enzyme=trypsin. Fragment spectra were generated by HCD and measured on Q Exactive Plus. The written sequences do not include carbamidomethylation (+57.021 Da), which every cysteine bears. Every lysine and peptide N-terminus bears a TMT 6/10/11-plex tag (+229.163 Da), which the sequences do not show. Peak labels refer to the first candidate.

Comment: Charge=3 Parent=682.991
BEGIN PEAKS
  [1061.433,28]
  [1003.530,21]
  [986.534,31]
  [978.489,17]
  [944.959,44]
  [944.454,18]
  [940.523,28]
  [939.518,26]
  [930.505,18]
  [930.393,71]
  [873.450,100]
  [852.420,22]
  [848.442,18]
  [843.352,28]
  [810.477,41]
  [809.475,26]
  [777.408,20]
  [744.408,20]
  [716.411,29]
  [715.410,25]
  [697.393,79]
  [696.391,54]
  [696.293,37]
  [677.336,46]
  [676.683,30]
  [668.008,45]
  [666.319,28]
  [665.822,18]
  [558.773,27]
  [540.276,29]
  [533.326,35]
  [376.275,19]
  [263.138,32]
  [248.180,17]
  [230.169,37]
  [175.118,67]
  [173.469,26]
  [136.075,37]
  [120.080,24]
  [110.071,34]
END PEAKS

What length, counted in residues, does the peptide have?
Peptide length = 15 residues.

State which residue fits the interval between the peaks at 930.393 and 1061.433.
The residue mass of methionine (M) is 131.040, which matches the gap of 131.040.

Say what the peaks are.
{"y1": 175.118, "y5": 696.293, "y7": 930.393, "y8": 1061.433, "b5": 744.408, "b6": 873.450, "b7": 986.534, "a5": 716.411, "immonium F": 120.080, "immonium Y": 136.075, "cleaved tag": 230.169}

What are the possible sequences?
EINGTELMSFYENDR
Posterior probability: 99%
Apparently also in the isolation window: FVGYLEEEAVHTYTR (3+), giving b3 533.326, y4 540.276, y5 677.336, b4 696.391, b5 809.475